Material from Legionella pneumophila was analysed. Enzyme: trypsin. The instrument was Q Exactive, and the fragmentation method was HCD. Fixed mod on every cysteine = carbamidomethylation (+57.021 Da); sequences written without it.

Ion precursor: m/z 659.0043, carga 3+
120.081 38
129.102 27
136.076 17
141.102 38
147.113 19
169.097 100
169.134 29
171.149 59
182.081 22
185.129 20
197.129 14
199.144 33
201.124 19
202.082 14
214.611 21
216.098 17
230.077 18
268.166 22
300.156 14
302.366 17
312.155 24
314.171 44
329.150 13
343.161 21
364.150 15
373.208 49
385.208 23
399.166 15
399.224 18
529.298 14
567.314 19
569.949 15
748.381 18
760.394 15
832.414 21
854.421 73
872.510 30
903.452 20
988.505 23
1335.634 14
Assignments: y1 +K (147.113), y3 +PE (373.208), y12++ (748.381), y14++ +PD (854.421), y14+++ (569.949), b2 +AP (169.097), b3 +V (268.166), y1-H2O (129.102), a2 (141.102), internal-VPD (312.155), internal-PDW (399.166)
Matches:
1) APVPDWIDKDHSIQPEK | 90%
Elemental formula: C89H135N23O28
Theoretical neutral mass: 1973.9847 Da
Mass error: +3.2 ppm
Backbone bonds with an ion: 5 of 16
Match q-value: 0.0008
From protein: Protein translocase subunit SecA (secA, Q5ZVH7)
Precursor neutral mass: 1973.991 Da
Order not fixed by the main ion series: A1-P2, P4-D5, W6-Q14, P15-E16